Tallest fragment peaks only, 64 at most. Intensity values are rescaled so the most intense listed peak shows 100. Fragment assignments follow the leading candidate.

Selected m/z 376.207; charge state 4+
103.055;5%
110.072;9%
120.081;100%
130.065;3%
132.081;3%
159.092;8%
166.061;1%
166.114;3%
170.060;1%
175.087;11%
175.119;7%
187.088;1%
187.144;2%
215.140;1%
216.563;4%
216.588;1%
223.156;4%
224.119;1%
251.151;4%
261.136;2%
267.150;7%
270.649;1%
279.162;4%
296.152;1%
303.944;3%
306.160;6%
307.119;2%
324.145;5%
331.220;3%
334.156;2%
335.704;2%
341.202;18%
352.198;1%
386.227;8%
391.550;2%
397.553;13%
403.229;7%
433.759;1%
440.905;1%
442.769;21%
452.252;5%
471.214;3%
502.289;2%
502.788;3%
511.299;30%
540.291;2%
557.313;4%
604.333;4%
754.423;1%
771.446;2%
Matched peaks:
110.072,H immonium
120.081,F immonium
159.092,W immonium
166.114,y2++
175.119,y1
187.144,LT-CO internal
215.140,LT internal
223.156,HL-CO internal
251.151,HL internal
267.150,a2
270.649,y4-NH3++
279.162,y4++
296.152,WH-CO internal
306.160,FW-CO internal
324.145,WH internal
331.220,y2
334.156,FW internal
335.704,y5++
341.202,y8+++
352.198,HLT internal
386.227,y6++
403.229,y9+++
442.769,y7++
452.252,y10+++
471.214,FWH internal
502.289,y8-H2O++
502.788,y8-NH3++
511.299,y8++
540.291,y4-NH3
557.313,y4
604.333,y9++
754.423,y6-NH3
771.446,y6
First choice: FFWHLTLPERR, high, 99%
Formula: C73H104N20O15; Calculated mass: 1500.7990 Da; Cleavages seen: 9 of 10; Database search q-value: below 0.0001; Neutral mass: 1500.799 Da; Order not shown by the fragments: P8-E9

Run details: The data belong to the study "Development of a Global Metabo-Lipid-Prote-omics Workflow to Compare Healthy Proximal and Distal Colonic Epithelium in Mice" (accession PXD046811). The sample comes from Mus musculus. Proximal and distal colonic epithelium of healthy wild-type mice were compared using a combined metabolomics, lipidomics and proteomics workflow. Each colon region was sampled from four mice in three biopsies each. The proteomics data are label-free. Sample conditions: genotype: wild type; health: healthy. The protein sample was treated with trypsin for digestion. Note that the data were acquired on Q Exactive HF-X with HCD fragmentation.